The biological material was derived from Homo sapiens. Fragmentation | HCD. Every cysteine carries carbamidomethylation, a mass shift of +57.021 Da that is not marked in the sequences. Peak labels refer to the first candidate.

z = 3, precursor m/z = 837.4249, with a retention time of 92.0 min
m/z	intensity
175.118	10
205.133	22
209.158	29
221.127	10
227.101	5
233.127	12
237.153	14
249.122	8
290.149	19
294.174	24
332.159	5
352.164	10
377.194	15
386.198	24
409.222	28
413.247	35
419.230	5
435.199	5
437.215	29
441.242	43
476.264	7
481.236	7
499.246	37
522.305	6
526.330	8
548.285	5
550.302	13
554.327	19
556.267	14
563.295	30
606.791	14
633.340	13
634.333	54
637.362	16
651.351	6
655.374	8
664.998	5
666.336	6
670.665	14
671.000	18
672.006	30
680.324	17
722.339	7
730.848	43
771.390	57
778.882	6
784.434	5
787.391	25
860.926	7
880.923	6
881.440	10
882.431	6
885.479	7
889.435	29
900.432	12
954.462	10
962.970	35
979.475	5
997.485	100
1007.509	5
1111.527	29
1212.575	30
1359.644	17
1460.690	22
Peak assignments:
m/z 175.118: y1 +R
m/z 377.194: y3 +AM
m/z 476.264: y4 +V
m/z 563.295: y5 +S
m/z 634.333: y6 +A
m/z 771.390: y7 +H
m/z 386.198: y7++
m/z 900.432: y8 +E
m/z 997.485: y9 +P
m/z 499.246: y9++
m/z 1111.527: y10 +N
m/z 556.267: y10++
m/z 1212.575: y11 +T
m/z 606.791: y11++
m/z 1359.644: y12 +F
m/z 680.324: y12++
m/z 1460.690: y13 +T
m/z 730.848: y13++
m/z 787.391: y14++ +I
m/z 860.926: y15++ +F
m/z 889.435: y16++ +G
m/z 962.970: y17++ +F
m/z 979.475: y9-H2O
m/z 722.339: y13-NH3++
m/z 778.882: y14-NH3++
m/z 880.923: y16-NH3++
m/z 954.462: y17-NH3++
m/z 221.127: internal-TF-CO
m/z 227.101: internal-PE
m/z 249.122: internal-TF
m/z 352.164: internal-FGF
m/z 419.230: internal-GFIT
m/z 435.199: internal-PEHA
Suggested sequence: QRSRGFGFITFTNPEHASVAMR selected as M+1 [strong, 90%]
Theoretical neutral mass: 2508.2444 Da | Bond coverage: 16 of 21 | Source protein: RNA-binding protein 3 (RBM3, P98179) | Location: 44-65 | Organism: Homo sapiens | Observed mass: 2509.253 Da (M+1 peak)